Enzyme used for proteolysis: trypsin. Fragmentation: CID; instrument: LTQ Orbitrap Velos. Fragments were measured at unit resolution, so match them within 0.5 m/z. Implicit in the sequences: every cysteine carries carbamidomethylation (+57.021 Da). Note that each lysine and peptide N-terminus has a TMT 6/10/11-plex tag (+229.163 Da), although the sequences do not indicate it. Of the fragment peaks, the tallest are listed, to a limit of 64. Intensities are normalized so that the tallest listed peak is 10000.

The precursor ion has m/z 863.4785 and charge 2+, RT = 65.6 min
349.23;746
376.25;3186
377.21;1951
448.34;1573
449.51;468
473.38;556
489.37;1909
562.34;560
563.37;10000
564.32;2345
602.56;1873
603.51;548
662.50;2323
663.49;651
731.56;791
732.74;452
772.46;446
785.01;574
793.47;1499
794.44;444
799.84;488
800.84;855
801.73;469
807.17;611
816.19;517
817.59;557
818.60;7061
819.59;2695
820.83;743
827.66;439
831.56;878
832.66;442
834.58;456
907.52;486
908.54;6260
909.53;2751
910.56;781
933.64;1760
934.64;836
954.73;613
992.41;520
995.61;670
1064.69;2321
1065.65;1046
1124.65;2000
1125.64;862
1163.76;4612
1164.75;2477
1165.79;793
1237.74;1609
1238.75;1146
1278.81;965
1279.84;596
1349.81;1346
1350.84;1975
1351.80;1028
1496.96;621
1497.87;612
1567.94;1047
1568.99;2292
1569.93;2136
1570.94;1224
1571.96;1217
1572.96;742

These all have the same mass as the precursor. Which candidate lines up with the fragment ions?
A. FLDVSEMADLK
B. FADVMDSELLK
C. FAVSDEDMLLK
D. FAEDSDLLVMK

(B)

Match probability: 99%
Ion assignments: 349.23 (a1), 376.25 (y1), 448.34 (b2), 449.51 (b2+i), 489.37 (y2), 563.37 (b3), 564.32 (b3+i), 602.56 (y3), 603.51 (y3+i), 662.50 (b4), 663.49 (b4+i), 731.56 (y4), 732.74 (y4+i), 793.47 (b5), 794.44 (b5+i), 818.60 (y5), 819.59 (y5+i), 908.54 (b6), 909.53 (b6+i), 933.64 (y6), 934.64 (y6+i), 995.61 (b7), 1064.69 (y7), 1065.65 (y7+i), 1124.65 (b8), 1125.64 (b8+i), 1163.76 (y8), 1164.75 (y8+i), 1237.74 (b9), 1238.75 (b9+i), 1278.81 (y9), 1279.84 (y9+i), 1349.81 (y10), 1350.84 (b10), 1351.80 (b10+i)